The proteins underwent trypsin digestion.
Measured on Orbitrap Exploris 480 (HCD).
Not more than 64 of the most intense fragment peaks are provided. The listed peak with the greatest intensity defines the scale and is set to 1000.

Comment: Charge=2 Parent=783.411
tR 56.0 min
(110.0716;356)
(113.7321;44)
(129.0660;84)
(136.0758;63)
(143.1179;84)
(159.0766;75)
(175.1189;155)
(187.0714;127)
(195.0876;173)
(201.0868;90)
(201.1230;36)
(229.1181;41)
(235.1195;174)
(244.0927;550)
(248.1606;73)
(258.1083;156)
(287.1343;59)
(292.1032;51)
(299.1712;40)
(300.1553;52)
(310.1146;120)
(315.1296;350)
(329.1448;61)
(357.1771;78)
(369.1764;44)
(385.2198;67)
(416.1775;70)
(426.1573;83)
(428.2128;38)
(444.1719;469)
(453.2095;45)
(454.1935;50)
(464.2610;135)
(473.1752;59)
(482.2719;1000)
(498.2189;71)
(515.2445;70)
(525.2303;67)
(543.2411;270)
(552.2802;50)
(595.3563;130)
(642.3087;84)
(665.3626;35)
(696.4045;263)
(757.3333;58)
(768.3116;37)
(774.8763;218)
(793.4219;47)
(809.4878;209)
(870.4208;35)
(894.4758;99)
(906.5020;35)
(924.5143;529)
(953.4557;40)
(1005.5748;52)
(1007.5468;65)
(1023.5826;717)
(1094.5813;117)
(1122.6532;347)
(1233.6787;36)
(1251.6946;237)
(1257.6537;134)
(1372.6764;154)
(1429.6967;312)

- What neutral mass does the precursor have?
  With 1.00728 as the proton mass, (m/z − 1.00728) × 2 = 1564.807 Da.

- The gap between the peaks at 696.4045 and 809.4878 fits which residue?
  Delta = 113.0833; match: leucine or isoleucine (L/I) (residue mass 113.0841).

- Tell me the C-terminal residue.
  Lysine, i.e. K.

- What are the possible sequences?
  DAGAEVVDITLPHTK (near certain, 99%)

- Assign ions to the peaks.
  y_2 = 248.1606, y_3 = 385.2198, y_4 = 482.2719, y_5 = 595.3563, y_6 = 696.4045, y_7 = 809.4878, y_8 = 924.5143, y_9 = 1023.5826, y_10 = 1122.6532, y_11 = 1251.6946, b_2 = 187.0714, b_3 = 244.0927, b_4 = 315.1296, b_5 = 444.1719, b_6 = 543.2411, b_7 = 642.3087, b_8 = 757.3333, b_9 = 870.4208, y_4-18 = 464.2610, y_8-18 = 906.5020, y_9-18 = 1005.5748, y_11-18 = 1233.6787, b_5-18 = 426.1573, b_6-18 = 525.2303, b_10-18 = 953.4557, a_2 = 159.0766, a_4 = 287.1343, a_5 = 416.1775, a_6 = 515.2445, int(AG) = 129.0660, int(AE) = 201.0868, int(EV-28) = 201.1230, int(EV) = 229.1181, int(PH) = 235.1195, int(GAE) = 258.1083, int(AEV) = 300.1553, int(AGAE) = 329.1448, int(GAEV) = 357.1771, immonium H = 110.0716
Likely interfering peptide: HGDYSLTQIVYDR, charge 2, m/z 783.88; its peaks: y_1 = 175.1189, b_2 = 195.0876, b_3 = 310.1146, y_3 = 453.2095, b_4 = 473.1752, y_4 = 552.2802, y_5 = 665.3626, y_6 = 793.4219, y_8 = 1007.5468, y_9 = 1094.5813, y_10 = 1257.6537, y_11 = 1372.6764, y_12 = 1429.6967